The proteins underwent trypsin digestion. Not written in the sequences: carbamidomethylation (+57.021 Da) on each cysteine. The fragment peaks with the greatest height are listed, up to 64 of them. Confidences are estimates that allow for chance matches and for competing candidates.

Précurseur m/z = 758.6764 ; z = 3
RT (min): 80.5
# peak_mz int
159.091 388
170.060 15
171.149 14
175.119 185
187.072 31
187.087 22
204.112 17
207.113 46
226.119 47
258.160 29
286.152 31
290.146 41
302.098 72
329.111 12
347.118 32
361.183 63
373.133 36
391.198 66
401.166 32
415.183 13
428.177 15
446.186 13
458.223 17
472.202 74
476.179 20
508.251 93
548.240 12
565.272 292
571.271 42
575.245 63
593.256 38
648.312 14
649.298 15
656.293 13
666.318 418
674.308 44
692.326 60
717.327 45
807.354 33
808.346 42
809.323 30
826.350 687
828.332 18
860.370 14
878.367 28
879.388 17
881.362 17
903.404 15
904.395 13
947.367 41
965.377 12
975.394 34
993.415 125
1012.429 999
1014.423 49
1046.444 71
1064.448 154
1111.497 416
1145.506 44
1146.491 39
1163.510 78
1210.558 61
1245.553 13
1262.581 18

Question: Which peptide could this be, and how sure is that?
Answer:
1) FSDGSVVDADAVVWCTGFADR | 99%

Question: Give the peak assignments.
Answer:
ion	m/z
imm. W	159.091
y1	175.119
int(DA)	187.072
a2	207.113
int(VW-CO)	258.160
int(VW)	286.152
y2	290.146
int(DAD)	302.098
int(WC)	347.118
y3	361.183
int(DADA)	373.133
int(VDAD)	401.166
int(VWC)	446.186
b5-H2O	476.179
y4	508.251
y5-NH3	548.240
y5	565.272
b6-H2O	575.245
b6	593.256
y6-H2O	648.312
y6-NH3	649.298
y6	666.318
b7-H2O	674.308
b7	692.326
b8	807.354
y7-H2O	808.346
y7-NH3	809.323
y7	826.350
b9-H2O	860.370
b10	993.415
y8	1012.429
b11-H2O	1046.444
b11	1064.448
y9	1111.497
b12-H2O	1145.506
b12	1163.510
y10	1210.558
b13	1262.581

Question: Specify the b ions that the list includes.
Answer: b6, b7, b8, b10, b11, b12 and b13.

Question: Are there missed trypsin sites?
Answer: Missed cleavages: none.

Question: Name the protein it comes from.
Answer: Uncharacterized protein (SMACR_07351, A0A8S8ZNR5), residues 529 to 549.